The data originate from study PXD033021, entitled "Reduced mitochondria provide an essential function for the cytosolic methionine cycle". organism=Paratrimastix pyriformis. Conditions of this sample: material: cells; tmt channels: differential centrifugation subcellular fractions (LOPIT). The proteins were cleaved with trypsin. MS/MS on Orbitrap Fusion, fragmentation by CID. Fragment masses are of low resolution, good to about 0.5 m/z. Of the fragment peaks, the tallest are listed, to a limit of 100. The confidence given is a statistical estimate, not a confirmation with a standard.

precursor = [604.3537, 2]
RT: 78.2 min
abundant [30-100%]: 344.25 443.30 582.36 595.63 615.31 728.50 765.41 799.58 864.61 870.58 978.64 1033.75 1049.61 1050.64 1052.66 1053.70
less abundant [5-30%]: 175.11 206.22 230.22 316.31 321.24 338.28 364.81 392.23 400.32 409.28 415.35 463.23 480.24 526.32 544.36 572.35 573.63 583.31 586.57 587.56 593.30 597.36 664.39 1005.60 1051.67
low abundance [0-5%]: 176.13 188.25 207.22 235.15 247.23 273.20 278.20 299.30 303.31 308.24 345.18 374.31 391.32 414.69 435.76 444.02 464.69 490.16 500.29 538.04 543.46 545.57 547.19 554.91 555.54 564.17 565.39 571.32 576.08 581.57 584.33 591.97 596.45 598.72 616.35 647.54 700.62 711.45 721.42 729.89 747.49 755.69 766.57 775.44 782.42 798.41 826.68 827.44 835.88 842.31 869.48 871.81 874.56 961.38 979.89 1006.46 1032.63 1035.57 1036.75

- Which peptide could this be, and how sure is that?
  [TMT6plex]-NVTALAAYR (very high)

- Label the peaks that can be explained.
  175.11 y1, 316.31 a1, 321.24 y2-NH3, 338.28 y2, 344.25 b1, 392.23 y3-NH3, 409.28 y3, 415.35 a2, 443.30 b2, 463.23 y4-NH3, 480.24 y4, 526.32 b3-H2O, 544.36 b3, 593.30 y5, 595.63 precursor-H2O 2+, 597.36 b4-H2O, 615.31 b4, 616.35 b4 M+1, 664.39 y6, 728.50 b5, 765.41 y7, 766.57 y7 M+1, 782.42 b6-NH3, 799.58 b6, 864.61 y8, 870.58 b7, 1005.60 a8, 1033.75 b8

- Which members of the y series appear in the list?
  y1, y2, y3, y4, y5, y6, y7 and y8.

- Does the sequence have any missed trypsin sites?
  It has none.

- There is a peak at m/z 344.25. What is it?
  The ion at m/z 344.25 is b1, corresponding to the first residue (N), charge 1+.